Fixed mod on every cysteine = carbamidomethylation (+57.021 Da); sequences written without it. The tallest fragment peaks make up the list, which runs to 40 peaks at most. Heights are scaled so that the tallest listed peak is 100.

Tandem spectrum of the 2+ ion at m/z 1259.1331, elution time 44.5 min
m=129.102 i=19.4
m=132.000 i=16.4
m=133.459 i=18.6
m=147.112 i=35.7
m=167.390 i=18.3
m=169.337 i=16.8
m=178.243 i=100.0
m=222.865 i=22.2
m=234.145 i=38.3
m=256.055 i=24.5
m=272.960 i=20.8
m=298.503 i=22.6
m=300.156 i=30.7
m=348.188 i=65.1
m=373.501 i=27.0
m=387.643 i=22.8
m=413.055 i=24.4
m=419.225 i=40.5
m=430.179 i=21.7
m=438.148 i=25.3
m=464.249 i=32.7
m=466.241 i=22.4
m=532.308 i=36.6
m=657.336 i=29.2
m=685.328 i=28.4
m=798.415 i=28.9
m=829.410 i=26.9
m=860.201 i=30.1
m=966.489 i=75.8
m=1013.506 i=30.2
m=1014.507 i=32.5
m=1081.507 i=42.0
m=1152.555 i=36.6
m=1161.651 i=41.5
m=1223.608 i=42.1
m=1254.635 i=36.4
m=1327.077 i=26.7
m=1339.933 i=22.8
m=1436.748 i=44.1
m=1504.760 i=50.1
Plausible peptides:
- TPTTFHLNTPALAAN[Deamidated]GVYDLANSK (prob. 98%)
PTMs: deamidation on N15
Error: -1.2 ppm
Matched intensity: 52%
Bond coverage: 12 of 23
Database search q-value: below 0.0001
Measured neutral mass: 2516.252 Da
Residues the ladder does not order: T1-T3, T4-H6, N8-T9, P10-A13, G16-D19
What each peak is:
m/z 966.489: y9
m/z 348.188: y3
m/z 1504.760: y15
m/z 1436.748: b14
m/z 1081.507: y10
m/z 419.225: y4
m/z 234.145: y2
m/z 1152.555: y11
m/z 532.308: y5
m/z 147.112: y1
m/z 1014.507: b9 M+1
m/z 300.156: b3
m/z 1013.506: b9
m/z 657.336: a6
m/z 798.415: b7
m/z 685.328: b6
m/z 466.241: int HLNT
m/z 129.102: y1-H2O

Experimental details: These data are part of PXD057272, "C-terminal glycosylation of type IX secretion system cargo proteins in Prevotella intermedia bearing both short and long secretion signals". The sample analysed here came from Prevotella intermedia ATCC 25611 = DSM 20706. The sample: strain: ATCC 25611; medium: brain-heart infusion and tryptic soy broth with hemin, vitamin K and cysteine; time: 24 h growth. Protease: trypsin. The experiment used Orbitrap Fusion Lumos as its mass spectrometer.